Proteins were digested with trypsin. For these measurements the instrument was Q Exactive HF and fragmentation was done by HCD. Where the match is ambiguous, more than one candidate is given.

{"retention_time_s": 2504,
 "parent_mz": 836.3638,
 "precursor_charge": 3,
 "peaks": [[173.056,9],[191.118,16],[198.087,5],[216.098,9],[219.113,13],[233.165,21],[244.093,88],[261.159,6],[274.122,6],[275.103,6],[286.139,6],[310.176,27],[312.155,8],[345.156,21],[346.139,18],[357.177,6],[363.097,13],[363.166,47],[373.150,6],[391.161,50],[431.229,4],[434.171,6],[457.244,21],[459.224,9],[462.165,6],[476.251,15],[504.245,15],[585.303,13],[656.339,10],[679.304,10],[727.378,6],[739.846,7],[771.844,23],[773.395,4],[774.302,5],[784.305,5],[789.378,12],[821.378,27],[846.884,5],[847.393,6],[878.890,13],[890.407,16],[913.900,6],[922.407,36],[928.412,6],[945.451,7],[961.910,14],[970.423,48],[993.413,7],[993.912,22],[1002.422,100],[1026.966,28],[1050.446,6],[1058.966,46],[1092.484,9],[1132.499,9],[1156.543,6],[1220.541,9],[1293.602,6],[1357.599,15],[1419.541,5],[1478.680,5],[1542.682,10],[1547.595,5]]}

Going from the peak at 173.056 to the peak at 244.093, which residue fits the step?
The gap equals 71.037 and corresponds to alanine (A), which has a residue mass of 71.037.

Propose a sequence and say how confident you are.
* GDAFIC[Carbamidomethyl]SDVGQHQM[Oxidation]W[Dioxidation]AAQFYK (confidence 90%)

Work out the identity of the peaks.
1002.422 [y16++], 244.093 [b3], 391.161 [b4], 970.423 [y16-CH4SO++], 363.166 [a4], 1058.966 [y17++], 922.407 [y15++], 1026.966 [y17-CH4SO++], 310.176 [y2], 821.378 [y13++], 771.844 [y12++], 993.912 [y16-NH3++], 233.165 [int FI-CO], 457.244 [y3], 191.118 [int AF-CO], 890.407 [y15-CH4SO++], 504.245 [b5], 476.251 [a5], 1357.599 [y10], 585.303 [y4], 219.113 [int AF], 363.097 [int C[Carbamidomethyl]SD], 878.890 [y14++], 789.378 [y13-CH4SO++], 656.339 [y5], 1542.682 [y12], 679.304 [y10++], 173.056 [b2], 1220.541 [y9], 216.098 [a3], 1132.499 [y18++], 1092.484 [y8], 739.846 [y12-CH4SO++], 993.413 [y16-H2O++], 945.451 [y7], 274.122 [int IC[Carbamidomethyl]], 373.150 [b4-H2O], 928.412 [y7-NH3], 1293.602 [y10-CH4SO], 1050.446 [y17-NH3++], 913.900 [y15-NH3++], 261.159 [int FI], 727.378 [y6], 1156.543 [y9-CH4SO], 462.165 [int C[Carbamidomethyl]SDV], 1478.680 [y12-CH4SO]

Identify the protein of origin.
Acetolactate synthase (E6A55_05240, A0AAE6DFF6), residues 403 to 423; it is shared, with other genes numbering 1.

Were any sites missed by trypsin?
Zero.

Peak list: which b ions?
b2, b3, b4 and b5.